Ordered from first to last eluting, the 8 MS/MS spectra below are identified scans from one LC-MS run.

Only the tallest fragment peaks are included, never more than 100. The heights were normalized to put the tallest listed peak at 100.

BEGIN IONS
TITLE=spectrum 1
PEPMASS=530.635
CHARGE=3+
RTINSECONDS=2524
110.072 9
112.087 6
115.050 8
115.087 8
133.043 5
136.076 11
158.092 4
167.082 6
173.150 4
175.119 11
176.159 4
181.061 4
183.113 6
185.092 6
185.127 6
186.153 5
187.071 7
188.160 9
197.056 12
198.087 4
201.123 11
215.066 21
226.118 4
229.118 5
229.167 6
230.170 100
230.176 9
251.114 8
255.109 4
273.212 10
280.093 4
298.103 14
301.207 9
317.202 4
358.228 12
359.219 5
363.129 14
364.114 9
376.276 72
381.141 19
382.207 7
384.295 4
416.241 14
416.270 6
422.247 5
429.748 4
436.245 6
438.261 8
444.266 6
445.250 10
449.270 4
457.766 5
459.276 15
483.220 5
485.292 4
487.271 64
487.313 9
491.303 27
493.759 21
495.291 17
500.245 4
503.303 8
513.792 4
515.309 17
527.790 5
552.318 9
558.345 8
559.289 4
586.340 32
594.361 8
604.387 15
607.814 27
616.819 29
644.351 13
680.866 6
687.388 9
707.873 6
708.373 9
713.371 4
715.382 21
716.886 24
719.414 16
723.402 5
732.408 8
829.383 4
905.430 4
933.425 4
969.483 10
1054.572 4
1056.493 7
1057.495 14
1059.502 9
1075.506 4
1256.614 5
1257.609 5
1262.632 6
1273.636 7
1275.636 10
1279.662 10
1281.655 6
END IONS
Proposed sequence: [TMT6plex]-AGEVERDLDK[TMT6plex] (99%)
Order not fixed by the main ion series: none
Matched peaks:
- Imm-R-17, 112.087
- cleaved tag, 230.170
- a1, 273.212
- b1, 301.207
- b2, 358.228
- y1, 376.276
- y5-17^2, 429.748
- b6^2, 436.245
- y5^2, 438.261
- a3, 459.276
- b3, 487.271
- y2, 491.303
- b7^2, 493.759
- internal-VERD, 500.245
- y7^2, 552.318
- a4, 558.345
- b4, 586.340
- y3, 604.387
- b9^2, 607.814
- a5, 687.388
- b5, 715.382
- y4, 719.414
- b7-17, 969.483

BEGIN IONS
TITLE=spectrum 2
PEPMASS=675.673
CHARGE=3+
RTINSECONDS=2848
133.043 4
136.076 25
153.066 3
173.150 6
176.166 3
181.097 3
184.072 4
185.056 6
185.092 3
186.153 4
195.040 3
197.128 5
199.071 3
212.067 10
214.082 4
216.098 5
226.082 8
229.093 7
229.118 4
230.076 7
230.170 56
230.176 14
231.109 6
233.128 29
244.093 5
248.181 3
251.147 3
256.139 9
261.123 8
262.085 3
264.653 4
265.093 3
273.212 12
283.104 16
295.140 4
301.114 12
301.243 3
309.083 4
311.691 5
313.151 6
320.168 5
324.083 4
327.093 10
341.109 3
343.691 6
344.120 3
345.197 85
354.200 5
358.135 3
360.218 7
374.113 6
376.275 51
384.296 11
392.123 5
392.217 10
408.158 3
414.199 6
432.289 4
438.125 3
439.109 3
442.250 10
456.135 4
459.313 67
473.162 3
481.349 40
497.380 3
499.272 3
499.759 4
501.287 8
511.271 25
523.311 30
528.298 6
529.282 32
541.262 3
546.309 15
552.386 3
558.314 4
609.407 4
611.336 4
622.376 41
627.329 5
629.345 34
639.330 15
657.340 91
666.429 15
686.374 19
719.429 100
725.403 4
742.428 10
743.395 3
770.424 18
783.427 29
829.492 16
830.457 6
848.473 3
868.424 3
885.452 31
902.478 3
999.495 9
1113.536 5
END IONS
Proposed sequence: [TMT6plex]-DPSQIDNNEPYM[Oxidation]K[TMT6plex] (99%)
Order not fixed by the main ion series: none
Matched peaks:
- Imm-Y, 136.076
- cleaved tag, 230.170
- internal-PSQ-18, 295.140
- y3-64^2, 311.691
- internal-PSQ, 313.151
- y3^2, 343.691
- internal-DNN, 344.120
- b1, 345.197
- internal-NNE, 358.135
- y4-64^2, 360.218
- y1, 376.275
- y4^2, 392.217
- internal-PYM[Oxidation], 408.158
- b2, 442.250
- y2-64, 459.313
- internal-DNNE, 473.162
- a3, 501.287
- b3-18, 511.271
- y2, 523.311
- b3, 529.282
- internal-PSQID, 541.262
- y3-64, 622.376
- a4, 629.345
- b4-18, 639.330
- b4, 657.340
- y3, 686.374
- y4-64, 719.429
- a5, 742.428
- b5, 770.424
- y4, 783.427
- y5-64, 848.473
- b6-17, 868.424
- b6, 885.452
- b7, 999.495
- b8, 1113.536

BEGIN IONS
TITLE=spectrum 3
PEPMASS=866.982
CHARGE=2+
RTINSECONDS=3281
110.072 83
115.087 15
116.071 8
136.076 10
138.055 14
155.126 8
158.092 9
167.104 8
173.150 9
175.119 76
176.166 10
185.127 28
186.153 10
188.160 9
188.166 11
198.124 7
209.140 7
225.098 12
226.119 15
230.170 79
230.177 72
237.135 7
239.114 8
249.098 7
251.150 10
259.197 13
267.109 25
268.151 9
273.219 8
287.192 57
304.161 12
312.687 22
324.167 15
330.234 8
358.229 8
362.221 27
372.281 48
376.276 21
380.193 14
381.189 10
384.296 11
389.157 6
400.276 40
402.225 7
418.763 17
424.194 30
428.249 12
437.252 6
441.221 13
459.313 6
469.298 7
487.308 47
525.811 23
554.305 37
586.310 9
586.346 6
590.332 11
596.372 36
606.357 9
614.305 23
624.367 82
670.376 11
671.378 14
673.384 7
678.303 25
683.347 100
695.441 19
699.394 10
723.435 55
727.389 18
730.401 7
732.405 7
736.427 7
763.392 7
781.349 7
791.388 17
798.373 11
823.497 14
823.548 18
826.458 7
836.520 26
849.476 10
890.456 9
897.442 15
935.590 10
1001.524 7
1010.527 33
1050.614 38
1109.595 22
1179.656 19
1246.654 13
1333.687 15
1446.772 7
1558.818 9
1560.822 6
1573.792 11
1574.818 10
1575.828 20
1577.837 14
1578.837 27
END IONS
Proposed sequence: [TMT6plex]-GISHVIVDEIHER (99%)
Order not fixed by the main ion series: none
Matched peaks:
- Imm-H, 110.072
- y1-17, 158.092
- y1, 175.119
- internal-HV-28, 209.140
- internal-SH, 225.098
- cleaved tag, 230.170
- internal-HV, 237.135
- internal-HE-28, 239.114
- internal-HE-18, 249.098
- internal-IH, 251.150
- a1, 259.197
- internal-HE, 267.109
- b1, 287.192
- y2, 304.161
- internal-SHV, 324.167
- a2, 372.281
- internal-EIH, 380.193
- b2, 400.276
- b6^2, 418.763
- y3-17, 424.194
- internal-ISHV, 437.252
- y3, 441.221
- a3, 459.313
- b3-18, 469.298
- b3, 487.308
- b8^2, 525.811
- y4, 554.305
- b9^2, 590.332
- a4, 596.372
- b4-18, 606.357
- b4, 624.367
- y5, 683.347
- a5, 695.441
- b5, 723.435
- y6-17, 781.349
- y6, 798.373
- b6, 836.520
- y7, 897.442
- b7, 935.590
- y8, 1010.527
- b8, 1050.614
- y9, 1109.595
- b9, 1179.656
- y10, 1246.654
- y11, 1333.687
- y12, 1446.772

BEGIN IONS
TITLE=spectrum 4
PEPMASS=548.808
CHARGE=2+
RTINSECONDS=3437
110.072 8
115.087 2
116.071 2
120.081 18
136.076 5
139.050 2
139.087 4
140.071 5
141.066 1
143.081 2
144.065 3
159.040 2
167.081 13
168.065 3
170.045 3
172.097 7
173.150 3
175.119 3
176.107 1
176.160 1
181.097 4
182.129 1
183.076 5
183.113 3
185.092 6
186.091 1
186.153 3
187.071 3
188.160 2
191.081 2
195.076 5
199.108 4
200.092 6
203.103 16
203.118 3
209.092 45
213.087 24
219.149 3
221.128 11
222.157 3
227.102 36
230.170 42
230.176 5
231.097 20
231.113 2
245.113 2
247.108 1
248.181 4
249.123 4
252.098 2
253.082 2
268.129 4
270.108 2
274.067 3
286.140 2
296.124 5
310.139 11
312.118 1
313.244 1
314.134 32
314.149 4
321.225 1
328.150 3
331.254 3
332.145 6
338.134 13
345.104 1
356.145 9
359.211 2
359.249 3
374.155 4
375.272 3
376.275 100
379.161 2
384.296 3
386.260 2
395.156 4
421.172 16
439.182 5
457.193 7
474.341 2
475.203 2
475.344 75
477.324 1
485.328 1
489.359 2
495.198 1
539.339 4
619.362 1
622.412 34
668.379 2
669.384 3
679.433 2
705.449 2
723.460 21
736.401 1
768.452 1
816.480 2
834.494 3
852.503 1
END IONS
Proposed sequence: [Acetyl]-TTETFVK[TMT6plex] (99%)
Order not fixed by the main ion series: none
Matched peaks:
- a1, 116.071
- Imm-F, 120.081
- b1, 144.065
- internal-TE-28, 203.103
- internal-TE-18, 213.087
- internal-TF-28, 221.128
- b2-18, 227.102
- cleaved tag, 230.170
- internal-TE, 231.097
- internal-TF-18, 231.113
- b2, 245.113
- internal-TF, 249.123
- internal-TET-18, 314.134
- internal-TET, 332.145
- b3-18, 356.145
- y1-17, 359.249
- b3, 374.155
- y1, 376.275
- b4-18, 457.193
- b4, 475.203
- y2, 475.344
- y3, 622.412
- y4-18, 705.449
- y4, 723.460
- y5-18, 834.494
- y5, 852.503

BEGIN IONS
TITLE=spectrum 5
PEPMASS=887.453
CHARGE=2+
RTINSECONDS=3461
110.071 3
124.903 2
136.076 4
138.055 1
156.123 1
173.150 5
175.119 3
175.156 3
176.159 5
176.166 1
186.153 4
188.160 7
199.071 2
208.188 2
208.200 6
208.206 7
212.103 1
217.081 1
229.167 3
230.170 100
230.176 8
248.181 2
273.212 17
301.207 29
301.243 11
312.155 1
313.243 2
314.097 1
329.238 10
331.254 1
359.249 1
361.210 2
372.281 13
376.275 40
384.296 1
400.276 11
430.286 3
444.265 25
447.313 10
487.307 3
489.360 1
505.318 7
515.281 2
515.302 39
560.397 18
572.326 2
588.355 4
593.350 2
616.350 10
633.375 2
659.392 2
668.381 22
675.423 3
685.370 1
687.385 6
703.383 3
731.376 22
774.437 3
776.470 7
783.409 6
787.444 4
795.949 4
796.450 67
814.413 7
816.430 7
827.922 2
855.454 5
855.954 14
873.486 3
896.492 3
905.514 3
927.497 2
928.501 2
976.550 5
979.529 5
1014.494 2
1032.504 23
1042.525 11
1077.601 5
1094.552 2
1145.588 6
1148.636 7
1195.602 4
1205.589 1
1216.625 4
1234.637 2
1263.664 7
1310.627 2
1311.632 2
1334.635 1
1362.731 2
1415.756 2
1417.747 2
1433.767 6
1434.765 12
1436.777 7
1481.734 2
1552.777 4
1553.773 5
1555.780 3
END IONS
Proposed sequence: [TMT6plex]-AVDTDM[Oxidation]IDYEK[TMT6plex] (99%)
Order not fixed by the main ion series: none
Matched peaks:
- Imm-Y, 136.076
- cleaved tag, 230.170
- a1, 273.212
- b1, 301.207
- y1-17, 359.249
- a2, 372.281
- y1, 376.275
- b2, 400.276
- a3, 487.307
- y2, 505.318
- b3, 515.302
- a4, 588.355
- b4, 616.350
- y3, 668.381
- a5, 703.383
- b5, 731.376
- y4, 783.409
- b6-64, 814.413
- prec-64^2, 855.454
- y5, 896.492
- b7-64, 927.497
- b7-64 M+1, 928.501
- y6-64, 979.529
- b8-64, 1042.525
- y7-64, 1094.552
- y8-64, 1195.602
- b9-64, 1205.589
- y9-64, 1310.627
- y9-64 M+1, 1311.632
- b10-64, 1334.635

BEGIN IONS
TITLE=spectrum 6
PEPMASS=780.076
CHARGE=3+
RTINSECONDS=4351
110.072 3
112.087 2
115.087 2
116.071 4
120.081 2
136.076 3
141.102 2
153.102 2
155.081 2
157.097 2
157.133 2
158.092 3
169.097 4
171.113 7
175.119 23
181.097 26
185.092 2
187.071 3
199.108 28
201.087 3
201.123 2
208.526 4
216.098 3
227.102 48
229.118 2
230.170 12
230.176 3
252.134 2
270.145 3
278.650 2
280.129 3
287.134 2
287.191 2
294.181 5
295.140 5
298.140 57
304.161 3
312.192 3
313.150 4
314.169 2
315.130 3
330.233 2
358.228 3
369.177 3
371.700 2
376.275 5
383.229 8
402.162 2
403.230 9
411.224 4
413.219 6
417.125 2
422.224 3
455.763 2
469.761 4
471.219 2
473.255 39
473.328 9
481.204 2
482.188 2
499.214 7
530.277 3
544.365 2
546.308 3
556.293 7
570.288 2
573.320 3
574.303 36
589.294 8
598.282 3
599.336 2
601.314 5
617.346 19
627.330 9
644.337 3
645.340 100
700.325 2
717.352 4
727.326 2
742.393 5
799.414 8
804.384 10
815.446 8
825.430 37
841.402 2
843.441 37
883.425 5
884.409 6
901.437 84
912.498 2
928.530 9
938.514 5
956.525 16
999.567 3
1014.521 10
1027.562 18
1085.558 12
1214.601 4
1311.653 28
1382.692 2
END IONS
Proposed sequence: [TMT6plex]-GADTAPTLAPEALPSQGEVER (99%)
Order not fixed by the main ion series: G17-E18
Matched peaks:
- Imm-R-17, 112.087
- internal-AP-28, 141.102
- internal-PS-28, 157.097
- y1-17, 158.092
- internal-AP, 169.097
- internal-PT-28, 171.113
- y1, 175.119
- internal-PT-18, 181.097
- internal-PS, 185.092
- internal-AD, 187.071
- internal-PT, 199.108
- internal-EA, 201.087
- internal-EV-28, 201.123
- internal-SQ, 216.098
- internal-PE, 227.102
- internal-EV, 229.118
- cleaved tag, 230.170
- internal-TAP-18, 252.134
- internal-TAP, 270.145
- internal-APE-18, 280.129
- y2-17, 287.134
- b1, 287.191
- internal-PTL-18, 294.181
- internal-PSQ-18, 295.140
- internal-APE, 298.140
- y2, 304.161
- internal-PTL, 312.192
- internal-PSQ, 313.150
- internal-EAL, 314.169
- internal-QGE, 315.130
- a2, 330.233
- b2, 358.228
- internal-APEA, 369.177
- internal-APTL, 383.229
- internal-SQGE, 402.162
- y3, 403.230
- internal-LAPE, 411.224
- b3, 473.255
- internal-PSQGE, 499.214
- a4, 546.308
- b4-18, 556.293
- b4, 574.303
- y5, 589.294
- internal-PSQGEV, 598.282
- a5, 617.346
- b5-18, 627.330
- b5, 645.340
- y6-17, 700.325
- y6, 717.352
- b6, 742.393
- y7, 804.384
- a7, 815.446
- b7-18, 825.430
- b7, 843.441
- y8-18, 883.425
- y8-17, 884.409
- y8, 901.437
- a8, 928.530
- b8-18, 938.514
- b8, 956.525
- a9, 999.567
- y9, 1014.521
- b9, 1027.562
- y10, 1085.558
- y11, 1214.601
- y12, 1311.653
- y13, 1382.692

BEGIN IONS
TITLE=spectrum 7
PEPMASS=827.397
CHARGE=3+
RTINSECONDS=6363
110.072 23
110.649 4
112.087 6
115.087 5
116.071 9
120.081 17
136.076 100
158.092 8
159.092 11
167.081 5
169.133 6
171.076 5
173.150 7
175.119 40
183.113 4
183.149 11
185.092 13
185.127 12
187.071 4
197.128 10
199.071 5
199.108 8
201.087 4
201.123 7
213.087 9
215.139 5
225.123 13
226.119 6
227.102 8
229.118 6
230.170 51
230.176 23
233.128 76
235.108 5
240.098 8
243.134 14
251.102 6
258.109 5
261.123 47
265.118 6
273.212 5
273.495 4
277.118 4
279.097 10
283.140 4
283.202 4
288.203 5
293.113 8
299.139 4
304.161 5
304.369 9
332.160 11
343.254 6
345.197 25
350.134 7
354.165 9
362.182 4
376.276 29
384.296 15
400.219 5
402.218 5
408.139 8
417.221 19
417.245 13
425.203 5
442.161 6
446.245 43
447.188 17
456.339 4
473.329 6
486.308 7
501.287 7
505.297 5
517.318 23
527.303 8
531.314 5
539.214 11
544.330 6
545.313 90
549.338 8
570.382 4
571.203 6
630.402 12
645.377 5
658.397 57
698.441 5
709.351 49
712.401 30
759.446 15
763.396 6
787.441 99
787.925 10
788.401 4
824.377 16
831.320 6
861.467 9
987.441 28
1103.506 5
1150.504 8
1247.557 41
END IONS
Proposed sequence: [TMT6plex]-DTVLEPYADPYYDYEIER (99%)
Order not fixed by the main ion series: P6-D9, Y14-E15
Matched peaks:
- Imm-R-17, 112.087
- Imm-Y, 136.076
- y1-17, 158.092
- y1, 175.119
- internal-TV-18, 183.113
- internal-DP-28, 185.092
- internal-AD, 187.071
- internal-EP-28, 199.108
- internal-TV, 201.123
- internal-DP, 213.087
- internal-LE-28, 215.139
- internal-LE-18, 225.123
- internal-EP, 227.102
- cleaved tag, 230.170
- internal-PY-28, 233.128
- internal-YA, 235.108
- internal-LE, 243.134
- internal-YD-28, 251.102
- internal-PY, 261.123
- internal-YE-28, 265.118
- internal-YD, 279.097
- internal-YE, 293.113
- y2, 304.161
- internal-PYA, 332.160
- b1, 345.197
- internal-YAD, 350.134
- y3-17, 400.219
- internal-DYE, 408.139
- y3, 417.245
- internal-YYD, 442.161
- b2, 446.245
- internal-PYAD, 447.188
- a3, 517.318
- b3-18, 527.303
- internal-DPYY, 539.214
- b3, 545.313
- internal-YDYE, 571.203
- a4, 630.402
- b4, 658.397
- y5, 709.351
- a5, 759.446
- b5, 787.441
- y6, 824.377
- internal-PYYDYE, 831.320
- y7, 987.441
- y8, 1150.504
- y9, 1247.557

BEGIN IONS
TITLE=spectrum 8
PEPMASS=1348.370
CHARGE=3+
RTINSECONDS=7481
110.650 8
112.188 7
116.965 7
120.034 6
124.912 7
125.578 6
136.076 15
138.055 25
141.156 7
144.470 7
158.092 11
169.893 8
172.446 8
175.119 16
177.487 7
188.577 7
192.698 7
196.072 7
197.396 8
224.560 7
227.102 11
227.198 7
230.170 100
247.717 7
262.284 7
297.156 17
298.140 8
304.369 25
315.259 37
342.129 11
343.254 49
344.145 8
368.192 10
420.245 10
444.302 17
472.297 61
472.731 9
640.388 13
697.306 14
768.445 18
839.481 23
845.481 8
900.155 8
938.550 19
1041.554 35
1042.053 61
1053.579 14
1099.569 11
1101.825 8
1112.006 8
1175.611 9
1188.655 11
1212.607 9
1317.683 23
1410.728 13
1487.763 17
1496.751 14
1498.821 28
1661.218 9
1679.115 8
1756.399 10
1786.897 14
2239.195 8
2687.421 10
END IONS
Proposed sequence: [TMT6plex]-IEPAQAVDEVEPLPEDYYTRPVNLTEVTTLQQR (90%)
Order not fixed by the main ion series: P3-A4, E9-E11, P12-D16, Y17-R20, P21-N23, L24-E26, V27-Q32
Matched peaks:
- Imm-Y, 136.076
- y1-17, 158.092
- y1, 175.119
- cleaved tag, 230.170
- internal-PAQ, 297.156
- internal-EPA, 298.140
- a1, 315.259
- internal-PED, 342.129
- b1, 343.254
- internal-VDE, 344.145
- internal-PAQA, 368.192
- a2, 444.302
- b2, 472.297
- b4, 640.388
- b5, 768.445
- b6, 839.481
- y7, 845.481
- b7, 938.550
- y17^2, 1041.554
- y17^2 M+1, 1042.053
- b8, 1053.579
- y10, 1188.655
- b11, 1410.728
- y13, 1498.821

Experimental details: Sample source (organism): Homo sapiens. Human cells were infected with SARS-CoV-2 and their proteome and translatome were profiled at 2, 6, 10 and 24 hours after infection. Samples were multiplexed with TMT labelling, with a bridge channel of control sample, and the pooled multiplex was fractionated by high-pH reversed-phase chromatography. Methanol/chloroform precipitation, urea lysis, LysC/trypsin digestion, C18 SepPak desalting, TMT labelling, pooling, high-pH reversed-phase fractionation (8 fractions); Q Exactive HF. The sample: run type: fraction series; material: cells; fraction: 2. Cleavage enzyme: trypsin. Instrument: Q Exactive HF; fragmentation: HCD.